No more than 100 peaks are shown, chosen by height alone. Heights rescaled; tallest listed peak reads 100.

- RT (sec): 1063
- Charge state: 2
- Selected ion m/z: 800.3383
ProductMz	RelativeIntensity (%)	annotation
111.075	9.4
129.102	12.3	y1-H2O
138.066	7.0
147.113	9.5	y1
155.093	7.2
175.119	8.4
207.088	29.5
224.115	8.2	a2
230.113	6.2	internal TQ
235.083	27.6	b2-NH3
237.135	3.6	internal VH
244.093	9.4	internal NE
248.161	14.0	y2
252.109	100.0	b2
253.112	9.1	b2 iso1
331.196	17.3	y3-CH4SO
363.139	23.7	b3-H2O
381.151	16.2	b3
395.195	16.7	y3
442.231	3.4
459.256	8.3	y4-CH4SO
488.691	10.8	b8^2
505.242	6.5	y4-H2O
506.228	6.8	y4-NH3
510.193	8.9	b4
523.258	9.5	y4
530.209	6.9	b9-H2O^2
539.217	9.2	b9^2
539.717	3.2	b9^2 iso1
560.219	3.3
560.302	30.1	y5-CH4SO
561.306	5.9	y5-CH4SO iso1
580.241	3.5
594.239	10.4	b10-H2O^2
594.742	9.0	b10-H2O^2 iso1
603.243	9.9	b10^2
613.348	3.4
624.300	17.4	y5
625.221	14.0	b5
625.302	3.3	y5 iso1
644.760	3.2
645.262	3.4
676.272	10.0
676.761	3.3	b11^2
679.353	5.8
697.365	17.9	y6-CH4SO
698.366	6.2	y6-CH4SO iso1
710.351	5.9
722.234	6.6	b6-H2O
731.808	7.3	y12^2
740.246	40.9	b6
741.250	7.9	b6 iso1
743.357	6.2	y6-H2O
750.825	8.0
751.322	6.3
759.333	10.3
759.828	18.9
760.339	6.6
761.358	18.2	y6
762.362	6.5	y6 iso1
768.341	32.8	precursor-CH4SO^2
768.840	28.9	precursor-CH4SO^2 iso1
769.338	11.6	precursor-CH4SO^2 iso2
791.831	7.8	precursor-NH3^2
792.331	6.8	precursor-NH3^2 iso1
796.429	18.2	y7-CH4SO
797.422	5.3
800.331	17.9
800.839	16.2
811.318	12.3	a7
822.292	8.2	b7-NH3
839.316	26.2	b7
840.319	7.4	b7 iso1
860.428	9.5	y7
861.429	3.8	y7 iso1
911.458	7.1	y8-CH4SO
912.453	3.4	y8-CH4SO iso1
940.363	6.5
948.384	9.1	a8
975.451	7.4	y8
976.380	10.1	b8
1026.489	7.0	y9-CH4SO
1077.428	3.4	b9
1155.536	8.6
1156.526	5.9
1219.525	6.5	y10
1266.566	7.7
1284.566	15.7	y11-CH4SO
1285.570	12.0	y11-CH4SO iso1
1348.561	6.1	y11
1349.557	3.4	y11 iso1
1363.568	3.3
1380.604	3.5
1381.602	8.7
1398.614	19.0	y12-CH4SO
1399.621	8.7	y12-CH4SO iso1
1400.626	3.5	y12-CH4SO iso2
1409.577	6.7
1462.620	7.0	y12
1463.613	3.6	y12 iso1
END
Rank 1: HNEEDDVHTQM(+15.99)TK [high, 99%]
Molecular formula: C63H98N20O27S; Theoretical neutral mass: 1598.6631 Da; Error: -0.7 ppm; Source protein: ARS-binding factor 1 (ABF1, P14164); Location: 220-232; Neutral mass: 1598.662 Da

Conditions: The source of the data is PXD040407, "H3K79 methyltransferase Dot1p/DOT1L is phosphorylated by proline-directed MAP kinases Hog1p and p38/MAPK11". Organism(s): Saccharomyces cerevisiae. Sample details: material: purified Dot1p protein (gel band). Digestion protease: trypsin. Instrument: Q Exactive HF.